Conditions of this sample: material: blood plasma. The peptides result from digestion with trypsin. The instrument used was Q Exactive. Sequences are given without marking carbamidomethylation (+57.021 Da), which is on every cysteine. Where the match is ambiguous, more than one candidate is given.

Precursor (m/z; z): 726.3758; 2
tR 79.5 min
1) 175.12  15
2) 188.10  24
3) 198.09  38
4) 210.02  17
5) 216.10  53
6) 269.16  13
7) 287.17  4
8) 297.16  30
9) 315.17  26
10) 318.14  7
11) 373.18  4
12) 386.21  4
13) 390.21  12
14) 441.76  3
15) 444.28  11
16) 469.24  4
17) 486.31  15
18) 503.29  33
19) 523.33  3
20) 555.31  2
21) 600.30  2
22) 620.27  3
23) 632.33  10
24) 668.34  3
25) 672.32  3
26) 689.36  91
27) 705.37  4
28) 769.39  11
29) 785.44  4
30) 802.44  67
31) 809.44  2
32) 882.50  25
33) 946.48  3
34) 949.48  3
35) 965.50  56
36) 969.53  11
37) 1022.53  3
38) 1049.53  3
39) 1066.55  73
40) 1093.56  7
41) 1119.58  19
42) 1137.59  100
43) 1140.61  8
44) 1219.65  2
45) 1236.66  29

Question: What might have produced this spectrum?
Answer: NTVATYLGEIQSR, 99%

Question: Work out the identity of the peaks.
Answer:
| m/z | ion |
|---|---|
| 175.12 | y1 |
| 188.10 | a2 |
| 198.09 | b2-H2O |
| 216.10 | b2 |
| 287.17 | a3 |
| 297.16 | b3-H2O |
| 315.17 | b3 |
| 373.18 | y3-NH3 |
| 386.21 | b4 |
| 390.21 | y3 |
| 469.24 | b5-H2O |
| 503.29 | y4 |
| 689.36 | y6 |
| 802.44 | y7 |
| 965.50 | y8 |
| 1049.53 | y9-NH3 |
| 1066.55 | y9 |
| 1119.58 | y10-H2O |
| 1137.59 | y10 |
| 1236.66 | y11 |

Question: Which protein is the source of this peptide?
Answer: Apolipoprotein Eb (apoeb, A0A1S3N6Y0), residues 162 to 174.